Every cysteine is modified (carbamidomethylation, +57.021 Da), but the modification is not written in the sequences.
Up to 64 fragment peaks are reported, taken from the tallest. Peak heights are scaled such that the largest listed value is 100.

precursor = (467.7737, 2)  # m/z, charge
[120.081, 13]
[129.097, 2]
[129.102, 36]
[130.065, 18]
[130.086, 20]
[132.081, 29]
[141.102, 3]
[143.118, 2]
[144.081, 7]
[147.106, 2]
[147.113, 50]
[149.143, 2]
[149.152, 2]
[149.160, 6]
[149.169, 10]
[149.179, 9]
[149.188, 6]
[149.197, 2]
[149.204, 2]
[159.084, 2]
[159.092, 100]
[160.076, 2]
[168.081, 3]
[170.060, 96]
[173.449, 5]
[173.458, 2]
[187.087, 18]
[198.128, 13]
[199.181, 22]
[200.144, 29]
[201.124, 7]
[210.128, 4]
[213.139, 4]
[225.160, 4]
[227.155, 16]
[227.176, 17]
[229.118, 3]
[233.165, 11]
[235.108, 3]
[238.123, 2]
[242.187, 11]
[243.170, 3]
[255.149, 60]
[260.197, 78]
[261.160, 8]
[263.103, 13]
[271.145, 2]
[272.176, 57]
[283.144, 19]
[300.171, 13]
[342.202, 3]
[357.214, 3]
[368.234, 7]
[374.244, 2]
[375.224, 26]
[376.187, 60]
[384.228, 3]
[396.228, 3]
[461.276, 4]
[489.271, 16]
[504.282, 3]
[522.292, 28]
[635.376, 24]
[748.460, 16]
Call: WLIFDLK
Estimated confidence: 99%
Theoretical neutral mass: 933.5324 Da
Precursor error: +0.5 ppm
Cleavages seen: 6 of 6
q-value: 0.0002
Protein: Uncharacterized protein (HMPREF0397_1773, D5REY8)
Location: 127-133
Species: Fusobacterium nucleatum
Measured neutral mass: 933.533 Da
Order taken from the database: none
Ion assignments:
ion	m/z
y1 +K	147.11
y2 +L	260.20
y3 +D	375.22
y4 +F	522.29
y5 +I	635.38
y6 +L	748.46
b2 +WL	300.17
y1-H2O	129.10
y1-NH3	130.09
y2-H2O	242.19
y2-NH3	243.17
y3-H2O	357.21
y4-H2O	504.28
a2	272.18
internal-LI-CO	199.18
internal-DL-CO	201.12
internal-LI	227.18
internal-DL	229.12
internal-IF-CO	233.17
internal-FD-CO	235.11
internal-IF	261.16
internal-FD	263.10
internal-LIF	374.24
internal-IFD	376.19
internal-LIFD	489.27
imm. F	120.08
imm. W	159.09

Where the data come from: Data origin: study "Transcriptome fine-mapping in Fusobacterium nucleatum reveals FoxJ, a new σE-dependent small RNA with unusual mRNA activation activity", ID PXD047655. The sample was taken from Fusobacterium nucleatum subsp. nucleatum ATCC 23726. Sample details: strain: ATCC 23726; material: cells; genome: NZ_CP028109.1. Protein cleavage by trypsin. The mass spectrometer used was Orbitrap Fusion, with HCD as the fragmentation method.